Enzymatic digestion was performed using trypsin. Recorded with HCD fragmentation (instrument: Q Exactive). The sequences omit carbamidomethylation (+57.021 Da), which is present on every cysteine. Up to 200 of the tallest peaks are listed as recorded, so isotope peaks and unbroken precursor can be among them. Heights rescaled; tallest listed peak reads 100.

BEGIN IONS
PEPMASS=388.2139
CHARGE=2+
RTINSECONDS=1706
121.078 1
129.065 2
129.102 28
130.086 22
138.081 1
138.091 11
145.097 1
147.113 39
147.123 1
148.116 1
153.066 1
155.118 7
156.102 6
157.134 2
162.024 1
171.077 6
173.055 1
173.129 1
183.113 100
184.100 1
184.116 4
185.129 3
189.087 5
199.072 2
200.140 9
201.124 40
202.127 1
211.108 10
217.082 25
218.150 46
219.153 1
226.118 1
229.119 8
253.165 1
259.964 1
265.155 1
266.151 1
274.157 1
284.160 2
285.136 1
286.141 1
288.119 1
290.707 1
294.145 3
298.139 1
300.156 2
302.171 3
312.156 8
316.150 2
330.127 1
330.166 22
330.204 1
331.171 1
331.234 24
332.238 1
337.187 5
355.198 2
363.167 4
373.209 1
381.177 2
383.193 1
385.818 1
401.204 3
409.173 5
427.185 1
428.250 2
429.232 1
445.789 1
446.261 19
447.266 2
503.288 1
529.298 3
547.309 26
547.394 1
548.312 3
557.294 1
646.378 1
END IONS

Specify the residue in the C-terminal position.
Lysine, written K.

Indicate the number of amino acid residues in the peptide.
7 residues in total.

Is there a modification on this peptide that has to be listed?
No modifications to list.

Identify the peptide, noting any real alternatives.
#1 EVTDLAK (99%)

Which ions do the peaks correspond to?
147.113 is y1 | 218.150 is y2 | 331.234 is y3 | 446.261 is y4 | 547.309 is y5 | 274.157 is y5²⁺ | 646.378 is y6 | 229.119 is b2 | 330.166 is b3 | 129.102 is y1-H2O | 130.086 is y1-NH3 | 200.140 is y2-H2O | 428.250 is y4-H2O | 429.232 is y4-NH3 | 529.298 is y5-H2O | 265.155 is y5-H2O²⁺ | 211.108 is b2-H2O | 312.156 is b3-H2O | 427.185 is b4-H2O | 201.124 is a2 | 302.171 is a3 | 157.134 is int. LA-CO | 185.129 is int. LA | 189.087 is int. TD-CO | 199.072 is int. TD-H2O | 217.082 is int. TD | 298.139 is int. VTD-H2O | 300.156 is int. DLA | 316.150 is int. VTD | 401.204 is int. TDLA | 148.116 is y1 isotope | 202.127 is a2 isotope | 219.153 is y2 isotope | 331.171 is b3 isotope | 332.238 is y3 isotope | 447.266 is y4 isotope | 548.312 is y5 isotope

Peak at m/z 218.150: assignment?
For m/z 218.150, the assignment is y2: the last 2 residues (AK), charge 1+.